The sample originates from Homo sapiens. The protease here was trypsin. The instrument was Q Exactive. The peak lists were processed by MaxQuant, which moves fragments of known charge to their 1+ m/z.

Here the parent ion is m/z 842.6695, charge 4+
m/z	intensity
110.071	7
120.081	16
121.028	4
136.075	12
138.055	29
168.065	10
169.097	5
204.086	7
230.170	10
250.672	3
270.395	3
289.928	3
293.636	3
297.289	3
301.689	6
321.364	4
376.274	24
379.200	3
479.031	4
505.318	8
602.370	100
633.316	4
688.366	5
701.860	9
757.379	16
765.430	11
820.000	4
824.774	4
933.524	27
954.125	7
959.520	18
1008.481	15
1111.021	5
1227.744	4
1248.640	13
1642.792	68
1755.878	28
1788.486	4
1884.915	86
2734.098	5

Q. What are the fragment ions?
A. 376.274 (y1), 505.318 (y2), 602.370 (y3), 301.689 (y3^2), 765.430 (y4), 933.524 (y6), 688.366 (b4), 959.520 (b7), 1248.640 (b10), 757.379 (b12^2), 1642.792 (b13), 1755.878 (b14), 1884.915 (b15), 1008.481 (b16^2), 169.097 (PA internal), 110.071 (H immonium), 120.081 (F immonium), 136.075 (Y immonium), 230.170 (whole tag)

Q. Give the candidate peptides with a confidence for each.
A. (+229.16)-ESLESALMGTHQELEMFGSQPAYPEK(+229.16)
Probability correct: 0.99
Other contenders: nothing close

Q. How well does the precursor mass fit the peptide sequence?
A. Computed m/z 842.6702, giving -0.9 ppm error.

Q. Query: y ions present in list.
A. y1, y2, y3, y4 and y6.